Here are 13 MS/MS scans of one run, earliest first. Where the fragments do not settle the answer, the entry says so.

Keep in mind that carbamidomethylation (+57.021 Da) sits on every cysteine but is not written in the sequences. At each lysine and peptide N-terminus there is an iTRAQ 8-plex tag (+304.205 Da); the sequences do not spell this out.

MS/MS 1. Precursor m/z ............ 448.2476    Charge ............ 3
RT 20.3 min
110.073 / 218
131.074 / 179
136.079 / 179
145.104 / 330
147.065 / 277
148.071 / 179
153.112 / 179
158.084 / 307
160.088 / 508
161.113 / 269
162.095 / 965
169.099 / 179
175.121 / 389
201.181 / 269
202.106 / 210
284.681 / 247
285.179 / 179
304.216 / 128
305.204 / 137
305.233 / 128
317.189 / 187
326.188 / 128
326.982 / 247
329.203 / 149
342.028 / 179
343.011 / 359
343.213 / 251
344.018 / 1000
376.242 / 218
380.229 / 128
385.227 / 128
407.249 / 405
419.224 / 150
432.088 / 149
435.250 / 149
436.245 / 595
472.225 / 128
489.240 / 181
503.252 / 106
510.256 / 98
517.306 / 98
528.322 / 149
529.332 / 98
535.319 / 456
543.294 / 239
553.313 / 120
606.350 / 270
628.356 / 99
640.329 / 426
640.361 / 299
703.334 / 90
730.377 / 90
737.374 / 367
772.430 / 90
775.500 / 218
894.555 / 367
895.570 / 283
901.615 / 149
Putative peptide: MVAPPAEPAR
Assignment confidence: 0.60
Fragment assignments:
* 436.245 = b1+
* 535.319 = b2+
* 640.329 = y6+
* 175.121 = y1+
* 606.350 = b3+
* 343.213 = y3+
* 543.294 = y5+
* 326.188 = y3-NH3+
* 517.306 = b2-H2O+

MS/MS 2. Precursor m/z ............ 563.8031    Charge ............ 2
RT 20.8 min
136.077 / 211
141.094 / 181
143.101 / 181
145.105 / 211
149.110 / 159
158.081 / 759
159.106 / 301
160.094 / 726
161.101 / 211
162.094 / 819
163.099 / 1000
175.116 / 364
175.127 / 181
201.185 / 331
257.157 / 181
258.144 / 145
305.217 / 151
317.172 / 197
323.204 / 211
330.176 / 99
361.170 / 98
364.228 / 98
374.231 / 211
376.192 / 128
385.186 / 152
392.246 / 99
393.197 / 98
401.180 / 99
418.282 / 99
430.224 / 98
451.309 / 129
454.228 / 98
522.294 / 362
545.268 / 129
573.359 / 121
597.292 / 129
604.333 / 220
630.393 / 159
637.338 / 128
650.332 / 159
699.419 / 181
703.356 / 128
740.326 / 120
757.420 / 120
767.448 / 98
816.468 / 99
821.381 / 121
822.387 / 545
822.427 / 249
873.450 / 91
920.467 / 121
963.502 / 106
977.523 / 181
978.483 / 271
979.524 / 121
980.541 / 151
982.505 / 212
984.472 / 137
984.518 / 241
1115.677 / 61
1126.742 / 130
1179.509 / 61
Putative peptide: unassigned

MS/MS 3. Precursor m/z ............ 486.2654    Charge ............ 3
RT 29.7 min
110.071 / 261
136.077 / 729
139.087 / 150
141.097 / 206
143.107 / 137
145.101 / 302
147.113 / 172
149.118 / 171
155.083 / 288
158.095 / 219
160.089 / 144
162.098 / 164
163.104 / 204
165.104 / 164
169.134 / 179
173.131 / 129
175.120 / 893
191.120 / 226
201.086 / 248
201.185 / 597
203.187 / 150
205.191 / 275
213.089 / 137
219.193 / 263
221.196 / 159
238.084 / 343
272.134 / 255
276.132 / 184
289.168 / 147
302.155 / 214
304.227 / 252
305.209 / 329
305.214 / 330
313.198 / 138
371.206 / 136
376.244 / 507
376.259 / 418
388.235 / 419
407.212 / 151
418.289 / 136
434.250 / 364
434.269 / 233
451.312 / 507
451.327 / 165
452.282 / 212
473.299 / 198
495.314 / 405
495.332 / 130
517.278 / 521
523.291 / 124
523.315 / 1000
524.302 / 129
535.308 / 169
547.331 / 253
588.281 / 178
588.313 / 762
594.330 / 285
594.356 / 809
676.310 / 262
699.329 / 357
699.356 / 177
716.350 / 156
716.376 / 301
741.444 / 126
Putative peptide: none found

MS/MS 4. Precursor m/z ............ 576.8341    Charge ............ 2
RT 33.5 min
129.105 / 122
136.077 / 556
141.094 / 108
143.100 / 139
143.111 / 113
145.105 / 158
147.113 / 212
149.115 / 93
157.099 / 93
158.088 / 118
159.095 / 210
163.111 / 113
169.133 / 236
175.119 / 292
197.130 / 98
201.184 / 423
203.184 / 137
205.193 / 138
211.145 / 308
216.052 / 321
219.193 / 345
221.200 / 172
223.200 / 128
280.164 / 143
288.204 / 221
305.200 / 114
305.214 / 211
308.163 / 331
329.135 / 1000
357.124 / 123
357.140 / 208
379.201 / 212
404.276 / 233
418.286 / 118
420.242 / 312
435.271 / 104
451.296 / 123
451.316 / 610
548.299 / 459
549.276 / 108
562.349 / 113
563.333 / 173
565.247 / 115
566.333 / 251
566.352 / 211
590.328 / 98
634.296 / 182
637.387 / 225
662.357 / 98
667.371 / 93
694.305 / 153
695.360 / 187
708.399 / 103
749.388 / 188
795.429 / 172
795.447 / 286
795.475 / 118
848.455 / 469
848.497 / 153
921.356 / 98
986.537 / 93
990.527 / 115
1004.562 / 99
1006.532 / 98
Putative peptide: EGINFLR
Assignment confidence: 0.15
Also possible: EGLNFIR (0.15)
These differ only by I and L, which have the same mass.
Fragment assignments for the leading candidate:
* 848.455 = b5-NH3+
* 175.119 = y1+
* 288.204 = y2+
* 305.214 = intact tag
* 435.271 = y3+

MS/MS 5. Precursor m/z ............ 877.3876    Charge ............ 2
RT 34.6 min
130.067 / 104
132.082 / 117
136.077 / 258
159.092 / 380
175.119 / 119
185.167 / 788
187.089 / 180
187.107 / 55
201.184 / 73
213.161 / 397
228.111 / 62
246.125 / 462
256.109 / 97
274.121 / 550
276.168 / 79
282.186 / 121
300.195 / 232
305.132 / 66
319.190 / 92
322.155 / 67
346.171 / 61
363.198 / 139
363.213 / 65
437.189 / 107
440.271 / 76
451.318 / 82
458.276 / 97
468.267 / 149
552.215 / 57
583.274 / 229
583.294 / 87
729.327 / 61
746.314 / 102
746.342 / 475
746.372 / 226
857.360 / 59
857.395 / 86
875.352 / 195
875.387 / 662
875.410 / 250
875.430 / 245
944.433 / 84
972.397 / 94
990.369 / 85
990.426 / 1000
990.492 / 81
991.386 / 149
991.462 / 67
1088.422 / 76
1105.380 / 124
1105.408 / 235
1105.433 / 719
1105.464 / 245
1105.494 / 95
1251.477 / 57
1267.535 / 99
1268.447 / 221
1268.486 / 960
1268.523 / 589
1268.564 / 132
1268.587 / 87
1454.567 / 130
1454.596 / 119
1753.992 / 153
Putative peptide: no confident match

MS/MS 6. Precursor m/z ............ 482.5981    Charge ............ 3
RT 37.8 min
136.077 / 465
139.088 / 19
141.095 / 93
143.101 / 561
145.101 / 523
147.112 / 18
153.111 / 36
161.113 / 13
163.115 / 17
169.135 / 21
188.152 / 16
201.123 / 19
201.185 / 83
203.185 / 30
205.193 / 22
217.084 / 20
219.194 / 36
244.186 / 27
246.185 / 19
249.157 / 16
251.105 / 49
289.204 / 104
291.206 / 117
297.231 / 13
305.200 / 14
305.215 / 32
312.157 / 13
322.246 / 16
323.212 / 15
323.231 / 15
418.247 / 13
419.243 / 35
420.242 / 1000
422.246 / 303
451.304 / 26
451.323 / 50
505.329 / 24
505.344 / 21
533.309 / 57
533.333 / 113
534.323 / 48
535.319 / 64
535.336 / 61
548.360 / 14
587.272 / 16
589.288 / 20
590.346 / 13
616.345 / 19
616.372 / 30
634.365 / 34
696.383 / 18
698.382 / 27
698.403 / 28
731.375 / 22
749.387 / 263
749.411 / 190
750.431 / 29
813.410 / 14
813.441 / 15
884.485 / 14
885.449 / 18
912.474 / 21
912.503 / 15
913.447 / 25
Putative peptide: no confident match

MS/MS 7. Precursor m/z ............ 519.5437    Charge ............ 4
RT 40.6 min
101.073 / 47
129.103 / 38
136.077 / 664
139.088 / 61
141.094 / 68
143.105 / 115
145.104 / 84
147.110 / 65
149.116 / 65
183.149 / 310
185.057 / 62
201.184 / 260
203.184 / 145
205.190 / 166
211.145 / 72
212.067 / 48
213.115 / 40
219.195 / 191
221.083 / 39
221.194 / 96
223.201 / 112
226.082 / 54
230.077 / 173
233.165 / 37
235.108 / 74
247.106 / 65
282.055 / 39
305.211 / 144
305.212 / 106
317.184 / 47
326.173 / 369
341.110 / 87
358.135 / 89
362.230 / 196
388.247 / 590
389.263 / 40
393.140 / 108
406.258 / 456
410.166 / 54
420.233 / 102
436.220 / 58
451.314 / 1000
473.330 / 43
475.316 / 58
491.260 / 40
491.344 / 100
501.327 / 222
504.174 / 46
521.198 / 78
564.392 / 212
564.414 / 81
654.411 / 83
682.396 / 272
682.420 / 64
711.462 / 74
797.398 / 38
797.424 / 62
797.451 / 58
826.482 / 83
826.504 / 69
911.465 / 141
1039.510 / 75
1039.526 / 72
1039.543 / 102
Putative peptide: no reliable match

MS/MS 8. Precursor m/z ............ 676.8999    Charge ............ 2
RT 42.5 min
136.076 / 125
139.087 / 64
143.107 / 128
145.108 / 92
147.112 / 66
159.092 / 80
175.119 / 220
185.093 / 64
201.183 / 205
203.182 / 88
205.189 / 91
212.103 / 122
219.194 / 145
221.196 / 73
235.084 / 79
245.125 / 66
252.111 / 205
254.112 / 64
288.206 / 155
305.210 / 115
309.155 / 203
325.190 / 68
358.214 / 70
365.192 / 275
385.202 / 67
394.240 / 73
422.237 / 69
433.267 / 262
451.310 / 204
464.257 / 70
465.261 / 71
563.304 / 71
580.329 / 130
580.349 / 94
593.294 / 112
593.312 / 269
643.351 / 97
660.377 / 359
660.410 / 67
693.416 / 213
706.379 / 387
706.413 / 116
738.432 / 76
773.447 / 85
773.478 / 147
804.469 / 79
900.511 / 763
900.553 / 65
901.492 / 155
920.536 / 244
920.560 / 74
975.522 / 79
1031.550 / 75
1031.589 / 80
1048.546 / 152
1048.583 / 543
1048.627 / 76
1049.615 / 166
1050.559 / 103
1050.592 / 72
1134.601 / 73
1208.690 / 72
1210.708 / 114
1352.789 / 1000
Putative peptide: QFLPFLQR
Assignment confidence: 0.50
Fragment assignments:
* 1352.789 = precursor+
* 660.377 = y5+
* 433.267 = b1+
* 920.536 = y7+
* 175.119 = y1+
* 693.416 = b3+
* 773.478 = y6+
* 305.210 = intact tag
* 643.351 = y5-NH3+
* 580.349 = b2+
* 773.447 = b4-NH3+
* 563.304 = b2-NH3+

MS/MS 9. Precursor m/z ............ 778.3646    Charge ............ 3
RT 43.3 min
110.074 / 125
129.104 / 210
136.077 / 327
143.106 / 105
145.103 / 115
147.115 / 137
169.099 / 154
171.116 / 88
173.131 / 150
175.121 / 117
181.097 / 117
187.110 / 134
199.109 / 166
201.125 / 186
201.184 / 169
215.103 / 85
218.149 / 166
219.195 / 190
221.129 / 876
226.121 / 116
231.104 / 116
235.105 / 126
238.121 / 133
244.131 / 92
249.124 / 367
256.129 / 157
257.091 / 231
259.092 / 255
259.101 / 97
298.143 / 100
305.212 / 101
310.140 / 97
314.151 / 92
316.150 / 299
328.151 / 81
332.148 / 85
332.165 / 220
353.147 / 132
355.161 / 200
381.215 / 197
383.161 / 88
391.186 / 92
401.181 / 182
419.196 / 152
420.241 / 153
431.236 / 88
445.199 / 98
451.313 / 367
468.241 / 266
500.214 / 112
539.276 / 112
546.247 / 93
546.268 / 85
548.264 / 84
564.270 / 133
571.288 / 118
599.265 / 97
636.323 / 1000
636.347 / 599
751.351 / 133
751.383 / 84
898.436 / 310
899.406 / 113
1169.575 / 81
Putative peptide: no reliable match

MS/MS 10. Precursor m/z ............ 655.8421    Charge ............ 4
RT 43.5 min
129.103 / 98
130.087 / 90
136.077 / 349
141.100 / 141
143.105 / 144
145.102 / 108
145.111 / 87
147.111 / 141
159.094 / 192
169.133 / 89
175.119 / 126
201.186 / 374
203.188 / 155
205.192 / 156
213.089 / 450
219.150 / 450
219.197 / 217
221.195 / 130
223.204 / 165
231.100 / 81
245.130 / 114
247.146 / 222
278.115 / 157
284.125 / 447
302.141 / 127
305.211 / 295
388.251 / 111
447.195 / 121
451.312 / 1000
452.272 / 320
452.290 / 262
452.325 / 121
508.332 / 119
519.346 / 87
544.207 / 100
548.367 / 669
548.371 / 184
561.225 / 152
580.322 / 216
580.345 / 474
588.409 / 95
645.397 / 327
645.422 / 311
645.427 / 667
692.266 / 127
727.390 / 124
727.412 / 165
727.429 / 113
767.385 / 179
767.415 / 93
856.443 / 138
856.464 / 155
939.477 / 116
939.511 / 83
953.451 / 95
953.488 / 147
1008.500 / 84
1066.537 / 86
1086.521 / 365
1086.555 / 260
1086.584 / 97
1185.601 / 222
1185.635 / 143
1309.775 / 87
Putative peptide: FQFETEVPDAYNMVPPK
Assignment confidence: 0.95
PTMs: only the fixed ones
Error: -4.2 ppm
Fragment assignments:
* 451.312 = y1+
* 580.345 = b2+
* 284.125 = internal-PDA
* 136.077 = Imm-Y
* 645.422 = y3+
* 305.211 = intact tag
* 452.290 = b1+
* 1086.555 = b6+
* 1185.601 = b7+
* 548.371 = y2+
* 727.412 = b3+
* 856.443 = b4+
* 692.266 = internal-PDAYNM
* 939.477 = b5-H2O+

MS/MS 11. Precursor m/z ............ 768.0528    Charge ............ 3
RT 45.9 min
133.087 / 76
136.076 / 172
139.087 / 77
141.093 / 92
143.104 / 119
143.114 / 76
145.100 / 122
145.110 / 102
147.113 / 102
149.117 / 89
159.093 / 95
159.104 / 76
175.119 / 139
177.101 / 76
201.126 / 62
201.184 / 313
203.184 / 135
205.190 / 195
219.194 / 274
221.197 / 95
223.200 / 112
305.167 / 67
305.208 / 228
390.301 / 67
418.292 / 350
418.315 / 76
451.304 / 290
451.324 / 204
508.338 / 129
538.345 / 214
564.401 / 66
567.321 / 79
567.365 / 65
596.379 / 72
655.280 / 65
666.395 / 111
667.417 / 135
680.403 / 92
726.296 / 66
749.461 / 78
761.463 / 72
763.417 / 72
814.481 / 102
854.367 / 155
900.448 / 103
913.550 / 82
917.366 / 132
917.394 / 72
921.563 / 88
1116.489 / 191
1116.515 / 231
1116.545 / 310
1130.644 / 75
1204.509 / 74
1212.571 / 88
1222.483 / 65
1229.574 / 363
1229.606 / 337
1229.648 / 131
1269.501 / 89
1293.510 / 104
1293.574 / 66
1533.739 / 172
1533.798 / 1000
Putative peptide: unidentified

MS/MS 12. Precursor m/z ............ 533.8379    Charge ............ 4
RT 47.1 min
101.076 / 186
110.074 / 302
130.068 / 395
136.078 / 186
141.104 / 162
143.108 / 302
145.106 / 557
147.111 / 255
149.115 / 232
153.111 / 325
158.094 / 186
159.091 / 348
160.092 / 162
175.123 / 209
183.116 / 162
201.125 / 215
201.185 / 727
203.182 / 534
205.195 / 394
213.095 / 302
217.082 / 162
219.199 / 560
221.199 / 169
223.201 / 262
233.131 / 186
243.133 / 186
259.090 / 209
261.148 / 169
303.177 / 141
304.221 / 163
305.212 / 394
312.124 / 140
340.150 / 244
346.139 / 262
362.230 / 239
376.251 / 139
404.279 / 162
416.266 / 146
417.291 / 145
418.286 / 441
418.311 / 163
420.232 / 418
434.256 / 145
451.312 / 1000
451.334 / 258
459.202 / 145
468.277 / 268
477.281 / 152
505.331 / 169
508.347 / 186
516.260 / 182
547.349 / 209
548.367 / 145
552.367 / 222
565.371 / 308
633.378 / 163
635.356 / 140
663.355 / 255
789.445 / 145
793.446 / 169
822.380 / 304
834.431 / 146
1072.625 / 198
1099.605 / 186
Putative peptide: not identified

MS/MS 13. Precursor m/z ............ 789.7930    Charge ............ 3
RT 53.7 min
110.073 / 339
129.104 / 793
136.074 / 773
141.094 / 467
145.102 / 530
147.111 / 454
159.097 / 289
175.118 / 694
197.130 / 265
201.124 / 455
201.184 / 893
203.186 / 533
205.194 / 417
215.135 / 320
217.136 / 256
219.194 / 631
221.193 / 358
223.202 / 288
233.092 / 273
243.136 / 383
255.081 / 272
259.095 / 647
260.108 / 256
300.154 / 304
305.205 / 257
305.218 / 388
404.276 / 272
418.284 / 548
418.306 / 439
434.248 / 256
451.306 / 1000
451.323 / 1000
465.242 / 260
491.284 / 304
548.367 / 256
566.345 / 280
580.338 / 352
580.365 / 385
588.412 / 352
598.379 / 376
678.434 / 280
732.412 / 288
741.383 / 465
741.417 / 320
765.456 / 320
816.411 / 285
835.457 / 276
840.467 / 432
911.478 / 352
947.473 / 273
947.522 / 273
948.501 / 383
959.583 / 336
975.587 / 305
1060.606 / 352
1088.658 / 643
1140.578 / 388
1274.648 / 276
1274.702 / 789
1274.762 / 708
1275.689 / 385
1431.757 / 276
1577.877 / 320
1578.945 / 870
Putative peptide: ENQASLLLTMAVDLIK
Assignment confidence: 0.70
Fragment assignments:
* 451.323 = y1+
* 305.218 = intact tag
* 1060.606 = b7+
* 816.411 = b5-H2O+
* 947.522 = b6+

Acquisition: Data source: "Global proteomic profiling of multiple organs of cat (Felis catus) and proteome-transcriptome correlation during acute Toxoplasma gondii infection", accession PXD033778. The sample originates from Felis catus. Sample details: time: 7 days post-infection. Protein cleavage by trypsin. MS instrument: TripleTOF 5600.